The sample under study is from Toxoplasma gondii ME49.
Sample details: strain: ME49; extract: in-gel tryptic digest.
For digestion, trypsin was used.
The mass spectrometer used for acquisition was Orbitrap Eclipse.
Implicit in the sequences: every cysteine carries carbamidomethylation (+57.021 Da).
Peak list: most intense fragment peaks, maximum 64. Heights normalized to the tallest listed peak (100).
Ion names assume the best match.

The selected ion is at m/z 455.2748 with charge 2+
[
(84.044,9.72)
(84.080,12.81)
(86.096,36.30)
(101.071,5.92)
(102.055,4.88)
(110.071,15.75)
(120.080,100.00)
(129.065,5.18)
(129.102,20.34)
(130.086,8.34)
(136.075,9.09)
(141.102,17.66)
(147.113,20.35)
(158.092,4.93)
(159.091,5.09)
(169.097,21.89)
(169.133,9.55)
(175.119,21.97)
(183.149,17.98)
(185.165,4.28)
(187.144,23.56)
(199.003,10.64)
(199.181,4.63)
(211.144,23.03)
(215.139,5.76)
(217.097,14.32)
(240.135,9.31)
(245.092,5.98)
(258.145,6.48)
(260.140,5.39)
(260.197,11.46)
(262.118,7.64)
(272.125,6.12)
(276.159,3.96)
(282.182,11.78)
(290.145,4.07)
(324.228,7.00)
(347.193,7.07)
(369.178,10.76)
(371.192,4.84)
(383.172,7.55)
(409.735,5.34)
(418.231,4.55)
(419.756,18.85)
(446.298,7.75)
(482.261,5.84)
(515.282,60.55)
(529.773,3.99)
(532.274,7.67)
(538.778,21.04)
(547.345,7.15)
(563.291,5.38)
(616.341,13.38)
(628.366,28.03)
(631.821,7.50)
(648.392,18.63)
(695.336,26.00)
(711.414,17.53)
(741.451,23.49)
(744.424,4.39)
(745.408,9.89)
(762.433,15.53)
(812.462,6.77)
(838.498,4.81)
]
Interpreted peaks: 147.113: y1 +K, 276.159: y2 +E, 347.193: y3 +A, 418.231: y4 +A, 515.282: y5 +P, 258.145: y5^2+, 628.366: y6 +L, 741.451: y7 +L, 838.498: y8 +P, 419.756: y8^2+, 169.097: b2 +AP, 282.182: b3 +L, 129.102: y1-18, 130.086: y1-17, 141.102: a2, 240.135: int PAA, 272.125: int AAE, 324.228: int PLL, 369.178: int PAAE, 84.044: imm E-18, 84.080: imm K-17, 86.096: imm L/I, 102.055: imm E
Putative peptide: APLLPAAEK
Posterior probability: 0.99
Formula: C42H72N10O12; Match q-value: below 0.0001; From protein: Uncharacterized protein (TGME49_270060, S8F1C7)